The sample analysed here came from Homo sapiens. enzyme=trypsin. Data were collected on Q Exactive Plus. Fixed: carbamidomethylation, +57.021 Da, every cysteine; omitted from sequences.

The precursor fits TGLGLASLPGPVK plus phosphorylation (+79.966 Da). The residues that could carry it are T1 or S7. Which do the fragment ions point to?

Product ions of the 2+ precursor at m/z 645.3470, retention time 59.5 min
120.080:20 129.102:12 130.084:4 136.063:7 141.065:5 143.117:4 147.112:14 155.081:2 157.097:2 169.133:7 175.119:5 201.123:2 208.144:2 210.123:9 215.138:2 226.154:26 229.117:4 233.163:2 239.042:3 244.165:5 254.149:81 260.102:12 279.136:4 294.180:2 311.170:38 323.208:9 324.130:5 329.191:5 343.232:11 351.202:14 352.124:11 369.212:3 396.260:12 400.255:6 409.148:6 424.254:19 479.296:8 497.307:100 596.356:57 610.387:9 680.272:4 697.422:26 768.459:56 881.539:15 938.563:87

For y7 at 697.422, y8 at 768.459 and y10 at 938.563, T1 gives a match and placement on S7 gives none. Result: site T1, T[+79.9663]GLGLASLPGPVK.

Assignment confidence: 99%
Annotated peaks: y1 +K (147.11), y3 +PV (343.23), y4 +G (400.26), y5 +P (497.31), y6 +L (610.39), y7 +S (697.42), y8 +A (768.46), y9 +L (881.54), y10 +G (938.56), b2 +T[+79.9663]G (239.04), b3 +L (352.12), b4 +G (409.15), y1-H2O (129.10), y1-NH3 (130.08), b2-H3PO4 (141.07), b3-H3PO4 (254.15), b4-H3PO4 (311.17), b5-H3PO4 (424.25), a3 (324.13), p-H3PO4++ (596.36), internal PG (155.08), internal SL (201.12), internal PGPV (351.20), internal ASLP (369.21)